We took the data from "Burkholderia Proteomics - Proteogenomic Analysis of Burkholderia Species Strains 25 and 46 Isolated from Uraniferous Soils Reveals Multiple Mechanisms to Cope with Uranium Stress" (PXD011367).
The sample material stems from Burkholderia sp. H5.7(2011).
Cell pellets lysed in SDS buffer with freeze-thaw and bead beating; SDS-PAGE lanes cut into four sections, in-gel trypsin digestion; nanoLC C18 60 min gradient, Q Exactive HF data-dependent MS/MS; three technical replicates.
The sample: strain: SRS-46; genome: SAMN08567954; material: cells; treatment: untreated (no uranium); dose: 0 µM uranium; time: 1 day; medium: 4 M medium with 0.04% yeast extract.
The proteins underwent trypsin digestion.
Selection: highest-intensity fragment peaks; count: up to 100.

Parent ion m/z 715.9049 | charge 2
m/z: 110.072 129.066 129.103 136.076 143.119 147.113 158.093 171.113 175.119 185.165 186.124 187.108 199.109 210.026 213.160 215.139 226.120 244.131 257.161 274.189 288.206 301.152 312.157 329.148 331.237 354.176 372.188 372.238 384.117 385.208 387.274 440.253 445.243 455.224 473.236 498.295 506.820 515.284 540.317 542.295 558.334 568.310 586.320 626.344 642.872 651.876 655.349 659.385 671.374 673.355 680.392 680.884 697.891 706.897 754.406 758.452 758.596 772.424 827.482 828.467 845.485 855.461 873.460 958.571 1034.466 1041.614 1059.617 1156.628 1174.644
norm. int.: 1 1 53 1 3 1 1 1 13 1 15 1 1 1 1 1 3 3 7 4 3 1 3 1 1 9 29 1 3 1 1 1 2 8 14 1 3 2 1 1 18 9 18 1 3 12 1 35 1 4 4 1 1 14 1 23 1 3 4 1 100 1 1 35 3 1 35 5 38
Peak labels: 845.485: y8 | 1174.644: y11 | 659.385: y6 | 958.571: y9 | 1059.617: y10 | 372.188: b4 | 758.452: y7 | 586.320: b6 | 558.334: y5 | 186.124: int. GK | 473.236: b5 | 706.897: precursor-H2O^2+ | 175.119: y1 | 651.876: y12^2+ | 354.176: b4-H2O | 568.310: b6-H2O | 455.224: b5-H2O | 257.161: b3 | 1156.628: y11-H2O | 673.355: b7 | 827.482: y8-H2O | 288.206: y2 | 772.424: b8 | 244.131: int. KD | 642.872: y12-H2O^2+ | 445.243: a5 | 671.374: y13-H2O^2+ | 1041.614: y10-H2O | 187.108: int. SV | 301.152: int. GKD | 215.139: int. TI | 129.066: b2 | 387.274: y3 | 754.406: b8-H2O | 158.093: y1-NH3 | 213.160: int. VL | 185.165: int. VL-CO | 855.461: b9-H2O
Match: AGKDTISVTGNVLR (confidence 99%)
Modifications: none
Elemental formula: C60H107N19O21
Theoretical neutral mass: 1429.7889 Da
Mass error: +4.4 ppm
Matched intensity: 81%
Precursor neutral mass: 1429.795 Da
Residues the ladder does not order: A1-G2, G10-N11